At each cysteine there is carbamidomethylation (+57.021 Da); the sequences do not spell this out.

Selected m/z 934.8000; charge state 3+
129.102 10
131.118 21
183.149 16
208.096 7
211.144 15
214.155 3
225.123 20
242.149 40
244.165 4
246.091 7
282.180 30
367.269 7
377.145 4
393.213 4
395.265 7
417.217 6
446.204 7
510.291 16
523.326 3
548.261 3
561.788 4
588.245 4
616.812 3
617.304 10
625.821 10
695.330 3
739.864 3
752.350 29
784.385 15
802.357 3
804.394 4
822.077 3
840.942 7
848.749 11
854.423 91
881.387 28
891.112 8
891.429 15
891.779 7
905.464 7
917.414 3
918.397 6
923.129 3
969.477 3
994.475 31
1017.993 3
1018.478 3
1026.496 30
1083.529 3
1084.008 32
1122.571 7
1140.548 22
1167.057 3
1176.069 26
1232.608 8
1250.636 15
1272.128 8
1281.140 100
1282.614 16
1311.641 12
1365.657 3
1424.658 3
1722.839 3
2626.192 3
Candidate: IQPLAIDGGSKDEIDQKLEGFMNQR
Confidence: 90%
Other possibilities: none in contention
Mods: none
Molecular formula: C120H196N34O41S
Calculated mass: 2801.4018 Da
Precursor mass error: -8.4 ppm
Share of listed intensity explained: 77%
Organism: Homo sapiens
Peak labels:
129.102 10 unassigned
131.118 21 unassigned
183.149 16 internal PL-28
208.096 7 unassigned
211.144 15 internal PL
214.155 3 a2
225.123 20 b2-17
242.149 40 b2
244.165 4 unassigned
246.091 7 internal MN
282.180 30 internal PLA
367.269 7 unassigned
377.145 4 unassigned
393.213 4 unassigned
395.265 7 internal PLAI
417.217 6 y3
446.204 7 unassigned
510.291 16 internal PLAID
523.326 3 b5
548.261 3 y4
561.788 4 y9^2
588.245 4 unassigned
616.812 3 y10-18^2
617.304 10 y10-17^2
625.821 10 y10^2
695.330 3 y5
739.864 3 y12^2
752.350 29 y6
784.385 15 unassigned
802.357 3 unassigned
804.394 4 y13^2
822.077 3 y22^3
840.942 7 unassigned
848.749 11 unassigned
854.423 91 y23^3
881.387 28 y7
891.112 8 unassigned
891.429 15 unassigned
891.779 7 unassigned
905.464 7 unassigned
917.414 3 unassigned
918.397 6 unassigned
923.129 3 unassigned
969.477 3 y16^2
994.475 31 y8
1017.993 3 y18-17^2
1018.478 3 unassigned
1026.496 30 y18^2
1083.529 3 unassigned
1084.008 32 y19^2
1122.571 7 y9
1140.548 22 y20^2
1167.057 3 y21-18^2
1176.069 26 y21^2
1232.608 8 y22^2
1250.636 15 y10
1272.128 8 y23-18^2
1281.140 100 y23^2
1282.614 16 unassigned
1311.641 12 unassigned
1365.657 3 y11
1424.658 3 unassigned
1722.839 3 y14
2626.192 3 unassigned

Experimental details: Source species: Homo sapiens. The peptides result from digestion with trypsin. The fragmentation method was HCD.